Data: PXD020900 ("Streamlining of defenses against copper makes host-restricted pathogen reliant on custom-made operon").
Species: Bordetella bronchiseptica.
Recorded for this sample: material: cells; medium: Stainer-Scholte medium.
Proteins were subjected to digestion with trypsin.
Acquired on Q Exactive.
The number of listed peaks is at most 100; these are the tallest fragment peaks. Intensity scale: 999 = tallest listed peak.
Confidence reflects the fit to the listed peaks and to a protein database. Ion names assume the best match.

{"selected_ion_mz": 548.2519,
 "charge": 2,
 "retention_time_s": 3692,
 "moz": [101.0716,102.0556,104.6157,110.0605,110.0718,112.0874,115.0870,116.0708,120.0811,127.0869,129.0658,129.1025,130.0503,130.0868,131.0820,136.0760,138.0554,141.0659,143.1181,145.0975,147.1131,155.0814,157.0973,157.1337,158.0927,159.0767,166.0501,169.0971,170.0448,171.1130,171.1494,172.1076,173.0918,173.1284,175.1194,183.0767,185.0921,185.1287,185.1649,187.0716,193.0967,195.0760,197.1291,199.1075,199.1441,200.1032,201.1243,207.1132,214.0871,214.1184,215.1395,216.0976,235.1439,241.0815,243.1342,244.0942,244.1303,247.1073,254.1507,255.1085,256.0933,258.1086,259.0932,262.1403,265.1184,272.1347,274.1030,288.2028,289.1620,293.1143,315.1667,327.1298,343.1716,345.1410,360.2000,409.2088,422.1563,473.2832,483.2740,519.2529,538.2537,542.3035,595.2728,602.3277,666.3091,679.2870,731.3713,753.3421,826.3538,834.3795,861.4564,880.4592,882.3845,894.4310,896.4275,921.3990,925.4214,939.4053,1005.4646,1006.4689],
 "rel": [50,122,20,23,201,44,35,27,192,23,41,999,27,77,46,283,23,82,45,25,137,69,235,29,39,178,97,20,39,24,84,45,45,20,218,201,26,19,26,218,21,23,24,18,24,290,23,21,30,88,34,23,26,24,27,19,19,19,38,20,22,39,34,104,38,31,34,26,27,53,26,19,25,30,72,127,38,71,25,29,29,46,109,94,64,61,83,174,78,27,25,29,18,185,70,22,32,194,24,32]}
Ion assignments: 102.0556 immonium E; 120.0811 immonium F; 129.1025 a2; 130.0868 y1-NH3; 147.1131 y1; 157.0973 b2; 214.1184 b3; 216.0976 int(SAG); 244.1303 y2-H2O; 256.0933 int(GES-H2O); 258.1086 int(AGE); 262.1403 y2; 274.1030 int(GES); 345.1410 int(GESA); 409.2088 y3; 538.2537 y4; 595.2728 y5; 666.3091 y6; 753.3421 y7; 882.3845 y8; 921.3990 y9-H2O; 939.4053 y9
Peptide call: GVGESAGEFDK [firm, 99%]
Molecular formula: C46H70N12O19
Calculated monoisotopic mass: 1094.4880 Da
Mass error: +1.1 ppm
Cleavages seen: 9 of 10
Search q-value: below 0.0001
Source protein: Alpha/beta hydrolase family protein (L490_5023, A0ABR4RFQ0)
Position in protein: 71-81
Apparently also in the isolation window: AQYEEIANR, 2+, precursor 547.27. Ions: 175.1194 y1; 200.1032 b2; 289.1620 y2; 360.2000 y3; 473.2832 y4; 602.3277 y5; 731.3713 y6; 894.4310 y7